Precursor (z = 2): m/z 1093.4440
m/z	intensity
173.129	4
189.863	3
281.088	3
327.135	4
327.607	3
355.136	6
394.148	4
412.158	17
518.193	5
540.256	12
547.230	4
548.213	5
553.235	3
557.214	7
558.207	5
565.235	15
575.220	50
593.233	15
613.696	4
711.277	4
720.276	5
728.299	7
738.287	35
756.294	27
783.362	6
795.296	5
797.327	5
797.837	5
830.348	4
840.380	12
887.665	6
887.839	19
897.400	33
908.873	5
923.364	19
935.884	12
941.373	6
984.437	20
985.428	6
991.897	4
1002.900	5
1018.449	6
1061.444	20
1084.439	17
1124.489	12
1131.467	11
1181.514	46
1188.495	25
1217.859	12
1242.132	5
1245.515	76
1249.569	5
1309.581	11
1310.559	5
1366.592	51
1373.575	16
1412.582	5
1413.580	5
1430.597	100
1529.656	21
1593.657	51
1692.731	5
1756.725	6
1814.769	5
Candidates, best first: {"GGGGSGGYYGQGGM[+15.9949]SGGGWR[+14.0157]GMY": "very strong"}
Theoretical neutral mass: 2184.8742 Da
Precursor mass error: -0.3 ppm
Explained intensity: 85%
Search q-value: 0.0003
Residues the ladder does not order: G1-S5, G18-W19, G21-M22
Ions assigned: y14 = 1430.597; y12 = 1245.515; y15 = 1593.657; y14-64 = 1366.592; b8-18 = 575.220; y12-64 = 1181.514; b9-18 = 738.287; y8 = 897.400; b9 = 756.294; y11 = 1188.495; y15-64 = 1529.656; p-64^2 = 1061.444; y9 = 984.437; b11-18 = 923.364; p-18^2 = 1084.439; b7-18 = 412.158; y13 = 1373.575; a8 = 565.235; b8 = 593.233; y4 = 540.256; y11-64 = 1124.489; y18^2 = 935.884; y7 = 840.380; y13-64 = 1309.581; y10 = 1131.467; a9 = 728.299; y16 = 1756.725; b11 = 941.373; b6-18 = 355.136; y6 = 783.362; y16-64 = 1692.731; b22^2 = 1002.900; b10-18 = 795.296; b20^2 = 908.873; y14-17 = 1413.580; y14-18 = 1412.582; y15^2 = 797.327; internal-YY = 327.135

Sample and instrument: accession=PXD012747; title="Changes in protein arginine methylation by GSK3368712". The sample was obtained from Homo sapiens. Proteins were subjected to digestion with trypsin. Fragmented by HCD.